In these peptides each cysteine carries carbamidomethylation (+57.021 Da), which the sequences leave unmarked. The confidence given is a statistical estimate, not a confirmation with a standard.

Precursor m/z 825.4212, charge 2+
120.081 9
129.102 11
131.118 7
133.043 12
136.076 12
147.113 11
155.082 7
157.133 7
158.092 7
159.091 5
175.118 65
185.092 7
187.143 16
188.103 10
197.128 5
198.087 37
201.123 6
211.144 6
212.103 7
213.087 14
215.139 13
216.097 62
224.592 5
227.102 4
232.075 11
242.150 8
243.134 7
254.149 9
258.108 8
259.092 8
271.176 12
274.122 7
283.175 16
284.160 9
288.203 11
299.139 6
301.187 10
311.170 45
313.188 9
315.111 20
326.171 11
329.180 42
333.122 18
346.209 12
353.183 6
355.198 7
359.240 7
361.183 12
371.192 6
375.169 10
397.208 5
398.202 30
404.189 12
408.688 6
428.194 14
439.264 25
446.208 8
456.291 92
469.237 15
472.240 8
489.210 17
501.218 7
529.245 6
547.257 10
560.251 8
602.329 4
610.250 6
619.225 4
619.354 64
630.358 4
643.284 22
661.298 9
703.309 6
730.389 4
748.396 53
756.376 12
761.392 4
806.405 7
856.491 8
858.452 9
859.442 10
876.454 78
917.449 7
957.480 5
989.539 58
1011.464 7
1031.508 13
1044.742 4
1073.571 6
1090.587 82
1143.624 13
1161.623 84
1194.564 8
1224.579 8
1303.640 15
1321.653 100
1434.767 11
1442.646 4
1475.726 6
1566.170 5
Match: (carb)-ATLCATLQEYPAIR
Reliability: 99%
PTMs: carbamylation on the N-terminus
Molecular formula: C71H116N20O23S
Precursor mass error: +2.2 ppm
Share of listed intensity explained: 73%
Bonds covered: 12 of 13
Measured neutral mass: 1648.828 Da
Peak labels: 1321.653 = y(11) | 456.291 = y(4) | 1161.623 = y(10) | 1090.587 = y(9) | 876.454 = y(7) | 175.118 = y(1) | 619.354 = y(5) | 216.097 = b(2) | 989.539 = y(8) | 748.396 = y(6) | 311.170 = b(3)-H2O | 329.180 = b(3) | 198.087 = b(2)-H2O | 439.264 = y(4)-NH3 | 643.284 = b(6)-H2O | 315.111 = int(CAT-H2O) | 333.122 = int(CAT) | 489.210 = b(4) | 187.143 = int(TL-CO) | 1303.640 = y(11)-H2O | 215.139 = int(TL) | 136.076 = imm. Y | 133.043 = imm. C(cam) | 756.376 = b(7)-H2O | 271.176 = y(2)-NH3 | 288.203 = y(2) | 232.075 = int(CA) | 375.169 = int(TLC) | 188.103 = a(2) | 301.187 = a(3) | 858.452 = y(7)-H2O | 661.298 = b(6) | 560.251 = b(5) | 446.208 = int(TLCA) | 258.108 = int(QE) | 242.150 = int(LQ) | 472.240 = int(TLQE) | 274.122 = int(LC) | 359.240 = y(3) | 158.092 = y(1)-NH3 | 371.192 = int(LQE) | 1475.726 = b(13) | 353.183 = int(LQE-H2O) | 197.128 = int(TL-H2O) | 602.329 = y(5)-NH3 | 730.389 = y(6)-H2O

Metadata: This sample is of Homo sapiens origin. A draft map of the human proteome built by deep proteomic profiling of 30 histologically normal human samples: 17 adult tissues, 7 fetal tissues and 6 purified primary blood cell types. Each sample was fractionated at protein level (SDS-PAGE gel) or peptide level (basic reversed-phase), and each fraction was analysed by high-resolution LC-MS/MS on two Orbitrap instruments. Experimental condition: clinical group: histologically normal; time: adult; material: monocytes; extract: basic reversed-phase peptide fractionation; method: basic reversed-phase fractionation, LTQ Orbitrap Elite; fraction: 13. Fragmentation technique: HCD.